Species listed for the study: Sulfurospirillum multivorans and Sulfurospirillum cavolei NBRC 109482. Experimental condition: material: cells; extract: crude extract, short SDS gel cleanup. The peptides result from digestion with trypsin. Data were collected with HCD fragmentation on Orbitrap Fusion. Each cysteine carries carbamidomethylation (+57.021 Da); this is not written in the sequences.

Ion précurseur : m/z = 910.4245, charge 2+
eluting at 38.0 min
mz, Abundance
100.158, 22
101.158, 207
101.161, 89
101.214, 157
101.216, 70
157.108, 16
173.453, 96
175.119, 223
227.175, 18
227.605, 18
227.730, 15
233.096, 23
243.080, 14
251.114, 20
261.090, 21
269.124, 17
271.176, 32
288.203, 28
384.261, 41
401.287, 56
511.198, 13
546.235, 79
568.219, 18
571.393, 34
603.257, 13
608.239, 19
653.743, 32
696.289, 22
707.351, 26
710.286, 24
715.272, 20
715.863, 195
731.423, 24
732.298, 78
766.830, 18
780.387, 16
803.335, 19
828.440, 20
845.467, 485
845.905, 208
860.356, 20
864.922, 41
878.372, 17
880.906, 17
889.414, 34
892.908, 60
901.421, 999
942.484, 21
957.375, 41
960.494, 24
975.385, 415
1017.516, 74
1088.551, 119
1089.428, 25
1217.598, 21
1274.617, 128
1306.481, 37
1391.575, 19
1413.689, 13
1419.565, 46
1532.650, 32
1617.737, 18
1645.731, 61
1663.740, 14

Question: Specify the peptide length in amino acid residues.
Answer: Number of residues: 16.

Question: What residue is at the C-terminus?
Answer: R (arginine).

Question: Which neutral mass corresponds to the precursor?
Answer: M = (m/z − 1.00728) × 2 = 1818.834 Da.

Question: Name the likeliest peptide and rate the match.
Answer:
* EMERGEAGDNCGILLR | firm, 99%

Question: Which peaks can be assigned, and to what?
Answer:
175.119,y1
288.203,y2
401.287,y3
571.393,y5
731.423,y6
845.467,y7
960.494,y8
1017.516,y9
1088.551,y10
1217.598,y11
1274.617,y12
715.863,y13 2+
780.387,y14 2+
845.905,y15 2+
261.090,b2
546.235,b4
603.257,b5
732.298,b6
803.335,b7
860.356,b8
975.385,b9
1089.428,b10
1306.481,b12
653.743,b12 2+
1419.565,b13
710.286,b13 2+
1532.650,b14
766.830,b14 2+
1645.731,b15
157.108,y1-H2O
271.176,y2-NH3
384.261,y3-NH3
828.440,y7-NH3
942.484,y8-H2O
1413.689,y13-NH3
707.351,y13-NH3 2+
243.080,b2-H2O
715.272,b6-NH3
957.375,b9-H2O
233.096,a2
1391.575,a13
1617.737,a15
901.421,parent-H2O 2+
227.175,int. IL

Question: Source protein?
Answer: Elongation factor Tu (tuf, A0AA86DX87, Sulfurospirillum multivorans), residues 270 to 285.

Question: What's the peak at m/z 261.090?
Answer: m/z 261.090, ion b2, the first 2 residues (EM), charge 1+.